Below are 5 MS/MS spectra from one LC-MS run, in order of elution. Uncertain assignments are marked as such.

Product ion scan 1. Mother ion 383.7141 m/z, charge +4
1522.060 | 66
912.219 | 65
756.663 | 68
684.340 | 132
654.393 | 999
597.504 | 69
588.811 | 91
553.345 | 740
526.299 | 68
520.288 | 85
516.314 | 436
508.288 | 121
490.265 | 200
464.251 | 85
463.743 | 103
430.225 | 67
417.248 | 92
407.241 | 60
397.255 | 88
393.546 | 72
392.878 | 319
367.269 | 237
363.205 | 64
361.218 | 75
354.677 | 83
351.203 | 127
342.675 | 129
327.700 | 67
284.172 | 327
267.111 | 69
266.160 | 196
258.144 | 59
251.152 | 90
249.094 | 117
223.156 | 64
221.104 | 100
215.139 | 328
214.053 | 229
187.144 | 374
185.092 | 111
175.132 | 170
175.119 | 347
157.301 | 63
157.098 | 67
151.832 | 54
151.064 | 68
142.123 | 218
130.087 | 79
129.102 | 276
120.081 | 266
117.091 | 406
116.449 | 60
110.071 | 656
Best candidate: IIEHINKH(cam)ESVR [0.75]
Fragment ions: 110.07 Imm-H; 175.12 y1; 342.68 y5^2+; 361.22 y3; 392.88 y9^3+; 463.74 y7^2+; 490.27 y4; 520.29 y8^2+; 588.81 y9^2+; 684.34 y5

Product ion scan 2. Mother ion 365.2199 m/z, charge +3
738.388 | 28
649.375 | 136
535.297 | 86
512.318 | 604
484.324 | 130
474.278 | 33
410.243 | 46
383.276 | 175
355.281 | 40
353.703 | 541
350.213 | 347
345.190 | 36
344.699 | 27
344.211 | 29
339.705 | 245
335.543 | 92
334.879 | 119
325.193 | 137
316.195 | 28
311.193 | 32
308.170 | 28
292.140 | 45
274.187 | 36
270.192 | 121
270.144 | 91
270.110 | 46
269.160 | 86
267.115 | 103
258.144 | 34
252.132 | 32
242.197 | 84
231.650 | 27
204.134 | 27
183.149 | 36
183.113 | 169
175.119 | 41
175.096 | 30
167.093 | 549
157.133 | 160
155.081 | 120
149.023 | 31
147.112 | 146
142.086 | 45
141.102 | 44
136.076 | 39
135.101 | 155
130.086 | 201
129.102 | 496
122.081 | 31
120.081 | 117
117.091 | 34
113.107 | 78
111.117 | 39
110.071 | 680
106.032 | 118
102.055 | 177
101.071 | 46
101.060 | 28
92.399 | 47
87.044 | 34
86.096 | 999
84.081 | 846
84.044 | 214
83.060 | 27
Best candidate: RILEH(cam)IQK [0.55]
Fragment ions: 84.04 Imm-E-H2O; 84.08 Imm-K-NH3; 86.10 Imm-L/I; 101.07 Imm-Q; 102.06 Imm-E; 110.07 Imm-H; 129.10 y1-H2O; 130.09 y1-NH3; 147.11 y1; 242.20 a2; 258.14 y2-NH3; 270.19 b2; 344.70 b5-H2O^2+; 345.19 b5-NH3^2+; 353.70 b5^2+; 355.28 a3; 383.28 b3; 410.24 b6^2+; 474.28 b7^2+; 484.32 a4; 512.32 b4

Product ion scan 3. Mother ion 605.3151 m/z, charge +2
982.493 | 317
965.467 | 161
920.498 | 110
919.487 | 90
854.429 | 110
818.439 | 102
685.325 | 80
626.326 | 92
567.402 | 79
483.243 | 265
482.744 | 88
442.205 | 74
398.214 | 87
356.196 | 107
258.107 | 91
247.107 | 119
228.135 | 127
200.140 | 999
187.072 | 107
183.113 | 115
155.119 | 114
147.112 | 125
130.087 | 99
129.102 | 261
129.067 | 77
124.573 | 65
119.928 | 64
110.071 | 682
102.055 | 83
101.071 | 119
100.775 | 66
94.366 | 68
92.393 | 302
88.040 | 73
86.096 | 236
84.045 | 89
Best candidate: NIQEVEVGH(cam)K [0.70]
Fragment ions: 84.05 Imm-E-H2O; 86.10 Imm-L/I; 101.07 Imm-Q; 102.06 Imm-E; 110.07 Imm-H; 129.10 y1-H2O; 130.09 y1-NH3; 147.11 y1; 200.14 a2; 228.14 b2; 258.11 int. QE; 356.20 b3; 398.21 y3; 482.74 y8-H2O^2+; 483.24 y8-NH3^2+; 626.33 y5; 854.43 y7; 965.47 y8-NH3; 982.49 y8

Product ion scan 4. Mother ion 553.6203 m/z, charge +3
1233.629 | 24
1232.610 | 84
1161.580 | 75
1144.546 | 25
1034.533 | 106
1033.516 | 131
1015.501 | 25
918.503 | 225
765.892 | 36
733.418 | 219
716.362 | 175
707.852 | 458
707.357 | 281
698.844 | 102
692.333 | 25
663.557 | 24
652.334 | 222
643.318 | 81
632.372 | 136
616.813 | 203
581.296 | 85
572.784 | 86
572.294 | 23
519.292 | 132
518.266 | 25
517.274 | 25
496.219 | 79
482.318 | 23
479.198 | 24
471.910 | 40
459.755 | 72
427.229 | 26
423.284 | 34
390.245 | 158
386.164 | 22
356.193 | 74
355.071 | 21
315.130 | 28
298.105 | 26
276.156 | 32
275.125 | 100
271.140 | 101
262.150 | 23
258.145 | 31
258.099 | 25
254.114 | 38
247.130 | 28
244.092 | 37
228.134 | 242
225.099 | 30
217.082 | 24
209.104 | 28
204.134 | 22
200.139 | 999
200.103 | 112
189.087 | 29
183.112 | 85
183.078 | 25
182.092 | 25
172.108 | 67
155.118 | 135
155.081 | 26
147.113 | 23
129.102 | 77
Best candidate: (cam)-AVQAAQDGQTLESRK [0.85]
Modified residues: carbamidomethylation on the N-terminus
Theoretical neutral mass: 1657.8384 Da
Intensity explained: 80%
Protein match: Flagellin (F7218_01790, A0A7K1NYV2)
Protein positions: 96-110
Stretches of unproven order: G8-Q9, S13-R14
Fragment ions: 129.10 y1-H2O; 147.11 y1; 172.11 int. QA-CO; 189.09 int. ES-CO; 200.10 int. QA; 200.14 a2; 217.08 int. ES; 228.13 b2; 244.09 int. QD; 271.14 int. QAA; 315.13 int. AQD; 356.19 b3; 386.16 int. AAQD; 390.25 y3; 427.23 b4; 459.76 y8^2+; 517.27 y9^2+; 519.29 y4; 572.29 y10-H2O^2+; 572.78 y10-NH3^2+; 581.30 y10^2+; 616.81 y11^2+; 632.37 y5; 643.32 y12-H2O^2+; 652.33 y12^2+; 707.36 y13-H2O^2+; 707.85 y13-NH3^2+; 716.36 y13^2+; 733.42 y6; 765.89 y14^2+; 918.50 y8; 1015.50 y9-H2O; 1033.52 y9; 1144.55 y10-NH3; 1161.58 y10; 1232.61 y11

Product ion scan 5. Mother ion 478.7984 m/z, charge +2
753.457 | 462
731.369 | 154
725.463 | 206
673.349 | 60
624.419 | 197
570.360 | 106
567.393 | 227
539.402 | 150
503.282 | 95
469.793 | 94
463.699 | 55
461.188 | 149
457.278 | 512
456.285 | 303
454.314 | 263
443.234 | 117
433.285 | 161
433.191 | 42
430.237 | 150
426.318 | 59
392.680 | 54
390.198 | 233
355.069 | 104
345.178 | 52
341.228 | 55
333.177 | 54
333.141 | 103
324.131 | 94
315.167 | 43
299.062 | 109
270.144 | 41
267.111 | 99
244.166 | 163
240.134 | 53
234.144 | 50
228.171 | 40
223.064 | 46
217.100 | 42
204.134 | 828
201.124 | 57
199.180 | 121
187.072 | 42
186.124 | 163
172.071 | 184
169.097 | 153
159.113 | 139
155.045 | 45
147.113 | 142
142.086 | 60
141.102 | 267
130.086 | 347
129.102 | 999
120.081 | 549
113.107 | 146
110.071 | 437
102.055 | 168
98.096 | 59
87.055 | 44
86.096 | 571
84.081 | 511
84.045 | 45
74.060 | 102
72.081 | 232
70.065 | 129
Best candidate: RAIIIGE(cam)K [0.70]; else RAIIIGEK(cam) [0.05]
Localization is not certain.
Fragment ions, assuming the first: 84.08 Imm-K-NH3; 86.10 Imm-L/I; 129.10 y1-H2O; 130.09 y1-NH3; 147.11 y1; 315.17 y2-H2O; 333.18 y2; 341.23 b3; 390.20 y3; 426.32 a4; 454.31 b4; 469.79 precursor-H2O^2+; 503.28 y4; 539.40 a5; 567.39 b5; 624.42 b6

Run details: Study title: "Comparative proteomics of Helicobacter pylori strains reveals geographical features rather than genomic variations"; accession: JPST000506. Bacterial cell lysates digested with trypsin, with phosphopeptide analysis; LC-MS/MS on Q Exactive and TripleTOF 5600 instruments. The digesting enzyme was trypsin.